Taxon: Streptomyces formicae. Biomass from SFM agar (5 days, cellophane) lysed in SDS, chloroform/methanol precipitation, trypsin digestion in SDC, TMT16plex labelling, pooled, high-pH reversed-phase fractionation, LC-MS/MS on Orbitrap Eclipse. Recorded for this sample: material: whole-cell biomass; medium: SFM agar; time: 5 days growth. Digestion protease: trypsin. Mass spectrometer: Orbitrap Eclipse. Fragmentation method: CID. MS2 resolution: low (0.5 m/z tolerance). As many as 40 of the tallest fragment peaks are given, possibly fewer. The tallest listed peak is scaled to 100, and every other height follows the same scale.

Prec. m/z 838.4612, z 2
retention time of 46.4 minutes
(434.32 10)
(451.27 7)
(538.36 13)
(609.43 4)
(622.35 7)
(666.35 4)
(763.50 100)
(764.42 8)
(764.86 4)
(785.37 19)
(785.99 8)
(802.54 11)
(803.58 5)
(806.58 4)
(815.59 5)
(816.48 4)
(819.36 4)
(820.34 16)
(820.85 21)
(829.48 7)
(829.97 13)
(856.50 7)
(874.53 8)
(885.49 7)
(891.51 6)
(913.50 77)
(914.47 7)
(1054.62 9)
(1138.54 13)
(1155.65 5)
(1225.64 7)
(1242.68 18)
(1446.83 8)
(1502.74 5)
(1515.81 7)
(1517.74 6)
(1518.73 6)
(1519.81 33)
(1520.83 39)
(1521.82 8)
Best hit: [TMTpro]-ESTYQPGASK[TMTpro] [very strong]
Elemental formula: C61[13C]14H120N14[15N]4O24
Calculated mass: 1674.9074 Da
Error: +0.3 ppm
Intensity explained: 60%
Bonds covered: 9 of 9
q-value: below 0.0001
Neutral mass: 1674.908 Da
Order not fixed by the main ion series: none
Peak assignments: b1 (434.32); y1 (451.27); y2 (538.36); y3 (609.43); b3 (622.35); y4 (666.35); y5 (763.50); y5 13C (764.42); b4 (785.37); prec-H2O++ (829.48); y6-NH3 (874.53); a5 (885.49); y6 (891.51); b5 (913.50); b5 13C (914.47); y7 (1054.62); b8 (1138.54); y8 (1155.65); y9 (1242.68)